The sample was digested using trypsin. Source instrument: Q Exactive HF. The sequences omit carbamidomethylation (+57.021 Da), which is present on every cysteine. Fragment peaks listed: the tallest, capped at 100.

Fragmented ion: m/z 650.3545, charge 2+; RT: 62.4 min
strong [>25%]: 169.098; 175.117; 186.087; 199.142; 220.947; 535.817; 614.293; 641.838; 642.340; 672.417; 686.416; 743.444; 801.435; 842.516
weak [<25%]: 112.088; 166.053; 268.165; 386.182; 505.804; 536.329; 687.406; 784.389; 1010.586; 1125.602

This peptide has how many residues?
It has 11 residues.

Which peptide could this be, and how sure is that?
NDRIDGLLIDR
P(correct): 99%

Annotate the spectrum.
{"immonium R-NH3": 112.09, "y1": 175.12, "b3": 386.18, "y9^2": 535.82, "b5": 614.29, "p-NH3^2": 641.84, "p-NH3^2 M+1": 642.34, "y6": 686.42, "b7": 784.39, "y7": 801.44, "b10": 1125.60}

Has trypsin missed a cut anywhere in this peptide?
After R3; 1 in total.

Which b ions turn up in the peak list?
b3, b5, b7 and b10.

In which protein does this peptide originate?
Amino acid ABC transporter, amino acid-binding protein (aatB, A0A0H2ZLG0, Streptococcus pneumoniae), residues 191 to 201.

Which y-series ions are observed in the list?
y1, y6, y7 and y9.